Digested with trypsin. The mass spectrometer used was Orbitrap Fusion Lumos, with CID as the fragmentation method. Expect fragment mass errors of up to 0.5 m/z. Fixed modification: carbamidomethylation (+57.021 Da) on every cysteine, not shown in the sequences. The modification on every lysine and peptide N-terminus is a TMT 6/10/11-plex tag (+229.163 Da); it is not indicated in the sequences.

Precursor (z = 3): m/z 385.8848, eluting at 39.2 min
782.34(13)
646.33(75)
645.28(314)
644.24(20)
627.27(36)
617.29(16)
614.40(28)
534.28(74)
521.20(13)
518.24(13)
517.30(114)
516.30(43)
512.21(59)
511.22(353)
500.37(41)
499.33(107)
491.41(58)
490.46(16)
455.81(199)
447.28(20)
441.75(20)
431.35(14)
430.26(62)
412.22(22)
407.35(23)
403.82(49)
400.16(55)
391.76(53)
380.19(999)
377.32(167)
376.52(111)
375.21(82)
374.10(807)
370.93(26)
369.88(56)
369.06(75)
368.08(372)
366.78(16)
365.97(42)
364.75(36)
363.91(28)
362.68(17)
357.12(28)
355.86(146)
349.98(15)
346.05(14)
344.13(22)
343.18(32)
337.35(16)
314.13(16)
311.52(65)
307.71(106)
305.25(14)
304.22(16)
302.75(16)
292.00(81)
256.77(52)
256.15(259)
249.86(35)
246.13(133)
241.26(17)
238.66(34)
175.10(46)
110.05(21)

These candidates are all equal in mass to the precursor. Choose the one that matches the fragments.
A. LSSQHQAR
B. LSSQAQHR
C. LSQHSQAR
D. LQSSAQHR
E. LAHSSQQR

Option A: LSSQHQAR.

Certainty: very high
Peak annotations:
Imm-H	110.05
y_1	175.10
y_2	246.13
y_4(2+)	256.15
b_1	343.18
y_3-NH3	357.12
y_3	374.10
y_3 isotope	375.21
p-H2O(3+)	380.19
b_5(2+)	391.76
y_7(2+)	407.35
b_2-H2O	412.22
b_2	430.26
b_2 isotope	431.35
b_6(2+)	455.81
b_7(2+)	491.41
b_3-H2O	499.33
b_3-H2O isotope	500.37
y_4	511.22
y_4 isotope	512.21
b_3	517.30
b_3 isotope	518.24
b_4	645.28
b_4 isotope	646.33